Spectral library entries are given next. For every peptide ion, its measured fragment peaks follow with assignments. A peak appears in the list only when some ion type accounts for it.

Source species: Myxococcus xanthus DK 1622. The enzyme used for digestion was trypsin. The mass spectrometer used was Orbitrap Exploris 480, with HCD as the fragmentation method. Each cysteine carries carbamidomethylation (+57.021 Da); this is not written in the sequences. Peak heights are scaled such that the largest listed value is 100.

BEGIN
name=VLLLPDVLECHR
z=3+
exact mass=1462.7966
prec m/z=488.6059
m/z (Th)           RelativeIntensity  label
--------------------------------------------------------
312.153            13.0               int. PDV
326.171            2.0                int. LPD
326.244            7.4                b_3
340.261            1.1                int. LLL
357.670            1.0                y_5^2
407.205            7.2                y_6^2
425.241            4.9                int. LPDV
464.720            4.2                y_7^2
472.209            9.6                y_3
504.239            2.3                y_8-H2O^2
504.741            2.4                y_8-H2O^2 isotope
513.245            100.0              y_8^2
554.285            1.4                int. PDVLE
569.787            16.9               y_9^2
601.251            21.3               y_4
626.328            2.5                y_10^2
714.334            24.2               y_5
813.404            14.8               y_6
928.429            15.4               y_7
1025.483           38.7               y_8
END
Est. probability: 99%

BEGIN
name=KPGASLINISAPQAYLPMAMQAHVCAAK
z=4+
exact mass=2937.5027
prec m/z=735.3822
m/z (Th)           RelativeIntensity  label
--------------------------------------------------------
297.156            45.1               int. APQ
391.232            8.7                b_8^2
460.219            24.3               int. PQAY
482.286            11.4               b_10-H2O^2
539.317            8.5                int. PGASLI
554.333            10.8               b_6
573.303            32.9               int. PQAYL
629.640            100.0              y_17^3
657.809            82.1               y_12^2
667.415            17.6               b_7
685.342            13.5               y_6
714.352            19.5               y_13^2
756.389            13.7               y_7
781.456            41.3               b_8
831.401            30.5               y_15^2
884.441            11.8               y_8
943.958            47.1               y_17^2
963.558            13.7               b_10-H2O
981.581            14.2               b_10
1015.488           12.7               y_9
1034.595           15.1               b_11-H2O
1052.609           67.3               b_11
1086.521           9.5                y_10
1314.612           81.2               y_12
END
Est. probability: 99%

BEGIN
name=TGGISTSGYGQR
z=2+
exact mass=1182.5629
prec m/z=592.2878
m/z (Th)           RelativeIntensity  label
--------------------------------------------------------
258.145            1.9                int. GIS
301.187            30.5               a_4
311.171            1.6                b_4-H2O
315.167            1.2                int. GGIS
329.182            8.8                b_4
360.200            6.1                y_3
375.680            1.5                y_7-H2O^2
388.219            2.0                a_5
398.202            2.0                b_5-H2O
416.217            3.5                b_5
428.205            1.5                y_8^2
504.249            1.8                y_10-H2O^2
523.263            3.5                y_4
580.284            13.9               y_5
583.285            6.0                p-H2O^2
667.316            27.9               y_6
768.363            28.0               y_7
855.395            100.0              y_8
968.482            5.8                y_9
1025.500           7.0                y_10
1082.522           3.5                y_11
END
Est. probability: 99%

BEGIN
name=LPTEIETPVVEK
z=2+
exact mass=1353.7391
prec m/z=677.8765
m/z (Th)           RelativeIntensity  label
--------------------------------------------------------
258.145            22.0               y_2-H2O
276.157            23.1               y_2
310.143            9.1                int. PTE-H2O
312.193            11.0               b_3
328.150            19.4               int. PTE
375.227            15.7               y_3
413.242            8.7                a_4
441.234            29.6               b_4
554.323            10.0               b_5
563.808            10.3               y_10-H2O^2
571.349            29.6               y_5
612.332            11.3               y_11-H2O^2
621.336            100.0              y_11^2
669.356            28.7               p-NH3^2
672.397            26.4               y_6
784.421            10.5               b_7
801.436            48.0               y_7
914.523            37.1               y_8
980.543            9.9                b_9
1043.558           46.3               y_9
1144.611           57.0               y_10
END
Est. probability: 99%